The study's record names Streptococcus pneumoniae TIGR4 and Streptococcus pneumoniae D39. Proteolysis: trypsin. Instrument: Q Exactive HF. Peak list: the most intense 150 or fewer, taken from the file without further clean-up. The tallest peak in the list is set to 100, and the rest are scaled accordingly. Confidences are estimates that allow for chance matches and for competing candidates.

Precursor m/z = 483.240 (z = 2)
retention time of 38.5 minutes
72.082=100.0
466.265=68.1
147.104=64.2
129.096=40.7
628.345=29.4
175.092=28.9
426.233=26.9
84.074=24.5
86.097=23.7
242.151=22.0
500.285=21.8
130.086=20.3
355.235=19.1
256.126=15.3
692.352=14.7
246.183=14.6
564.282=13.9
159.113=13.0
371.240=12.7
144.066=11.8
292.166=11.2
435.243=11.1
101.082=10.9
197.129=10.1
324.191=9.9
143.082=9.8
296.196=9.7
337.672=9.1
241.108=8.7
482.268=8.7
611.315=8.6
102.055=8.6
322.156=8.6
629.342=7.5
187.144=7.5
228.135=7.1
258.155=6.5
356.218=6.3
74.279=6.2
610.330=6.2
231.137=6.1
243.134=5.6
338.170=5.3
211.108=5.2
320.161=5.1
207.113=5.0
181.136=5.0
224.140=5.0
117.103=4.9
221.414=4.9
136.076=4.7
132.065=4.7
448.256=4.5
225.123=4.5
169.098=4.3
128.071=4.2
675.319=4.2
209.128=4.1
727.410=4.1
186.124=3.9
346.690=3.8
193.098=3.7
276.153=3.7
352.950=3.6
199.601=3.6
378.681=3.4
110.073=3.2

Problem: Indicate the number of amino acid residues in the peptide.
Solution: Residue count: 8.

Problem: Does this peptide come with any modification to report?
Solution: Yes, it carries oxidation on M7.

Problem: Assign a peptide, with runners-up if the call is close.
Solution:
#1 SSVQEIM[Oxidation]R (99%)

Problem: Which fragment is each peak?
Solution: immonium V (72.082); immonium L/I (86.097); immonium E (102.055); b3-H2O (256.126); y2-CH4SO (258.155); y2 (322.156); y5-H2O^2 (337.672); y3-CH4SO (371.240); y3 (435.243); y4-CH4SO (500.285); y4 (564.282); y5-CH4SO (628.345); y5-CH4SO M+1 (629.342); y5-NH3 (675.319); y5 (692.352); y6-CH4SO (727.410)

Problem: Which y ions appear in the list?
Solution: y2, y3, y4 and y5.

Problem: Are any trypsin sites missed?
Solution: None present.

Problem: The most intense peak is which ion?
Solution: The peak at m/z 72.082 is the ion immonium V, which here means the immonium ion of valine.

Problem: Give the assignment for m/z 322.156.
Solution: What appears at m/z 322.156 is y2, namely the last 2 residues (MR), charge 1+.